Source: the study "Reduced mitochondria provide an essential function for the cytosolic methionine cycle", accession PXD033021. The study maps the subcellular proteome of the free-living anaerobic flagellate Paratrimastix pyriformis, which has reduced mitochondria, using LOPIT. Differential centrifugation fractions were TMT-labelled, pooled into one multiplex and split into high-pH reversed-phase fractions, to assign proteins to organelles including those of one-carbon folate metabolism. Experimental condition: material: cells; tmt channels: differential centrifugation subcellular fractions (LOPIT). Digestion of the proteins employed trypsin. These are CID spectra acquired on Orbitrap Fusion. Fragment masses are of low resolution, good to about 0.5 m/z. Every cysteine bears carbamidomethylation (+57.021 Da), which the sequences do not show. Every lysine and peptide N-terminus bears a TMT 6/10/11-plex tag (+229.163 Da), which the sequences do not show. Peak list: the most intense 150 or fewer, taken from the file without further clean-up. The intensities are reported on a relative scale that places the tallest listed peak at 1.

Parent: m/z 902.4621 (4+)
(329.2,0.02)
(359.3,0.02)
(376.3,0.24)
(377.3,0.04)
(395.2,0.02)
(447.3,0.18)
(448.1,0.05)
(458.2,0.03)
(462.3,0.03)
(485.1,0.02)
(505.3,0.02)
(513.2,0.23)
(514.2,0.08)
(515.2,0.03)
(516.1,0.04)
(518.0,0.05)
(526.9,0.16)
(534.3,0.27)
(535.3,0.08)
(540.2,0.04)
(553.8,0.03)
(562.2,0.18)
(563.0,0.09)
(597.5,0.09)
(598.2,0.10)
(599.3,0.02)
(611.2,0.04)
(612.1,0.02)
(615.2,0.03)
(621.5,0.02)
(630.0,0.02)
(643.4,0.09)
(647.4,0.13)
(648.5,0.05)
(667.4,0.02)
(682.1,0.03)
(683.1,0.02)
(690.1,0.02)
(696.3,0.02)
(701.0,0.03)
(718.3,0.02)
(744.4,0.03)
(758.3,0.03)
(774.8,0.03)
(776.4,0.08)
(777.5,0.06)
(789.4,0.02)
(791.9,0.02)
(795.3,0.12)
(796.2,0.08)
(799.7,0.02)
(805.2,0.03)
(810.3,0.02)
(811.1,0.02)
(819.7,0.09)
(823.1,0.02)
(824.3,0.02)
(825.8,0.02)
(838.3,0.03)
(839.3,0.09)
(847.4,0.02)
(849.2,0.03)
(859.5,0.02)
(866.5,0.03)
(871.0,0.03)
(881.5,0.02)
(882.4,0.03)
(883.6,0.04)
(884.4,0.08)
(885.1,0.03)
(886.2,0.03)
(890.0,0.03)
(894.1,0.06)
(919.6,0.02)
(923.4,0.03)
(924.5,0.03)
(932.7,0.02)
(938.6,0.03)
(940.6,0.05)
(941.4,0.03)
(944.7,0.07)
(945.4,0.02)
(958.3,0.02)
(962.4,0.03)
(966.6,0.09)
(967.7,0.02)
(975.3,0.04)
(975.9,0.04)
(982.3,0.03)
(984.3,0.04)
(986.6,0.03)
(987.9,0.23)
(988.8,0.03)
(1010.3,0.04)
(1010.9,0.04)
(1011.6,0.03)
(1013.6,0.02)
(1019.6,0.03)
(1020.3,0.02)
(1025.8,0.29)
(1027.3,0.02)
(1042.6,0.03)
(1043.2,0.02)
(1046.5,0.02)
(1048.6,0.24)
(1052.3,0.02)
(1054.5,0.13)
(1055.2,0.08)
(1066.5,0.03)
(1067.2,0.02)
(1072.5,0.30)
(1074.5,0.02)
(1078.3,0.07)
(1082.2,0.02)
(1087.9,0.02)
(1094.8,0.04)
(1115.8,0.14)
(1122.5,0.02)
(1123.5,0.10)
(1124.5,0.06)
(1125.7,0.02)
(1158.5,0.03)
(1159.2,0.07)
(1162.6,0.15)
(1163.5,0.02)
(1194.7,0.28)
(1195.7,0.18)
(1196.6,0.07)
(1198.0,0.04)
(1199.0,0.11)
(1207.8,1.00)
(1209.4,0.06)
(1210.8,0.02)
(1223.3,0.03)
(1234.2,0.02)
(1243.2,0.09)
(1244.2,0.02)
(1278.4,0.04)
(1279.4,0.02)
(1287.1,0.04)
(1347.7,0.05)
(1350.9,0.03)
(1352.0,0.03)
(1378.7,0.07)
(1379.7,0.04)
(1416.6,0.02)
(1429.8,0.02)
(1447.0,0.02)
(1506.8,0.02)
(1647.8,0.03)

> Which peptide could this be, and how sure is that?
GPEPGQQEAAPSPLSQQQQQQQQMELSAK
Estimated probability: 0.99

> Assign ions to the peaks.
376.3 → y1
377.3 → y1 13C
447.3 → y2
448.1 → y2 13C
513.2 → b3
514.2 → b3 13C
526.9 → b8(2+)
534.3 → y3
535.3 → y3 13C
562.2 → b9(2+)
647.4 → y4
648.5 → y4 13C
667.4 → b5
776.4 → y5
795.3 → b6
796.2 → b6 13C
923.4 → b7
966.6 → y14(2+) or b17(2+)
1066.5 → y16(2+)
1123.5 → b9
1124.5 → b9 13C
1194.7 → b10
1195.7 → b10 13C
1378.7 → b12
1379.7 → b12 13C